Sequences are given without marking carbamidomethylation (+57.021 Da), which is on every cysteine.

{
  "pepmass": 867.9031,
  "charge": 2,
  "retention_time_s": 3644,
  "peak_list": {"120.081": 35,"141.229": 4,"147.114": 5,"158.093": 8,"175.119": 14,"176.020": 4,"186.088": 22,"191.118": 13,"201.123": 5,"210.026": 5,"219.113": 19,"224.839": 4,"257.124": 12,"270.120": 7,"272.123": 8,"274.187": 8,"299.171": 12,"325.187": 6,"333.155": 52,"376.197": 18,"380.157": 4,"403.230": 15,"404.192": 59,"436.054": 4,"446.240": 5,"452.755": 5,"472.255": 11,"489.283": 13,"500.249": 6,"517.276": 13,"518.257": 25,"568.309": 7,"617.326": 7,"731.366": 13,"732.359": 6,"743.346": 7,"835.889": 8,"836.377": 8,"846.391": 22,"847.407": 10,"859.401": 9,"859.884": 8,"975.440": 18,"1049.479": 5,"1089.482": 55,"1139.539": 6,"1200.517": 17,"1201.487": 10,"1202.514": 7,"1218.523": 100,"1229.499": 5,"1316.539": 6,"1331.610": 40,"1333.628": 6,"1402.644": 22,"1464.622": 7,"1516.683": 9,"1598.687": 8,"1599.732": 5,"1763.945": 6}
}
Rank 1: FANAIENEDNVDEVR, probability 0.99
Modified residues: none; Elemental formula: C72H111N21O29; Share of listed intensity explained: 77%; Bond coverage: 13 of 14; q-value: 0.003; Source protein: Eukaryotic translation initiation factor 3 subunit L (WBGene00110868, A0A2A6B7F0); Position in protein: 49-63; Organism: Pristionchus pacificus; Observed mass: 1733.792 Da
Peak labels:
y10: 1218.523
b4: 404.192
y9: 1089.482
b3: 333.155
y11: 1331.610
imm F: 120.081
y4: 518.257
y7: 846.391
y12: 1402.644
internal-AN: 186.088
b2: 219.113
y8: 975.440
a4: 376.197
b11-NH3: 1200.517
y3: 403.230
y1: 175.119
b5: 517.276
a2: 191.118
y6: 731.366
a5: 489.283
internal-ANA: 257.124
internal-NAI: 299.171
y10-NH3: 1201.487
y13: 1516.683
y2: 274.187
y1-NH3: 158.093
y5: 617.326
b5-NH3: 500.249

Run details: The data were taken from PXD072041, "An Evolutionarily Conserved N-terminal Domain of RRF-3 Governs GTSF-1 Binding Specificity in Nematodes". The study covers Caenorhabditis briggsae and Pristionchus pacificus. Conditions of this sample: material: whole animals (gravid adults); genotype: wild type; treatment: IgG control (rabbit IgG); time: adult; extract: immunoprecipitation. Digestion was done with trypsin. MS/MS on Q Exactive Plus, fragmentation by HCD.